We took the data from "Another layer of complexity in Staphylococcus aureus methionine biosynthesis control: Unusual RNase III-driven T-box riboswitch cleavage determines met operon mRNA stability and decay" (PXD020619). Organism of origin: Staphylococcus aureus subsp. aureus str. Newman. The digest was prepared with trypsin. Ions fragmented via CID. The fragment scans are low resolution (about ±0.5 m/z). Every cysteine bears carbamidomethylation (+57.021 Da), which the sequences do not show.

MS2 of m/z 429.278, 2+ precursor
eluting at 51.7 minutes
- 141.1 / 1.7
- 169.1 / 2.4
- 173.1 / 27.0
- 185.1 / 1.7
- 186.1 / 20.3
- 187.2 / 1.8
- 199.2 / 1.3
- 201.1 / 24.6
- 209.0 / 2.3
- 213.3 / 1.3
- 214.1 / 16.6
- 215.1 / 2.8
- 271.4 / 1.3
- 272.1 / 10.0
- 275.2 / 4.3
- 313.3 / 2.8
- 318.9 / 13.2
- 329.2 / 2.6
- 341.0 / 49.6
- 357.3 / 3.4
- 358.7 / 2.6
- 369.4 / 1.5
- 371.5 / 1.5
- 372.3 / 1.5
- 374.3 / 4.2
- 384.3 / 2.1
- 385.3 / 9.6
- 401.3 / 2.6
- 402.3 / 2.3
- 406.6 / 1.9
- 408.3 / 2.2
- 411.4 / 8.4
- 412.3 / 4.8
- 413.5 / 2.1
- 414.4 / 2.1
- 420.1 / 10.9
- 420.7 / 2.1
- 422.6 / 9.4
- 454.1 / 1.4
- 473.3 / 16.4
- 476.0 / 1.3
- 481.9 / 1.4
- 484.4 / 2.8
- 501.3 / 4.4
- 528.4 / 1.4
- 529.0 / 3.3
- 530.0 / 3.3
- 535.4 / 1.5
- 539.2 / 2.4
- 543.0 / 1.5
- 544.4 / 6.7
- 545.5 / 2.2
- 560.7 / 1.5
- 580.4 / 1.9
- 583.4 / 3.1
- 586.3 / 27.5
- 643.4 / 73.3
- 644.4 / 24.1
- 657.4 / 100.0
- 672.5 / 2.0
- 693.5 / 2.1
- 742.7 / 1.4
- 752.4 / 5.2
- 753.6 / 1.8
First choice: SLAIVVGAK
How sure: 0.99
Modified residues: none
Formula: C39H72N10O11
Matched intensity: 44%
Backbone bonds with an ion: 5 of 8
From protein: 3-hydroxy-3-methylglutaryl coenzyme A reductase (mvaA, A0A0H3KAM7)
Location: 385-393
Organism: Staphylococcus aureus
Precursor neutral mass: 856.541 Da
Peak labels: 657.4 y7; 586.3 y6; 173.1 a2; 201.1 b2; 473.3 y5; 420.1 p-H2O 2+; 272.1 b3; 385.3 b4; 275.2 y3; 374.3 y4; 583.4 b6; 484.4 b5; 329.2 y7 2+; 693.5 b8-H2O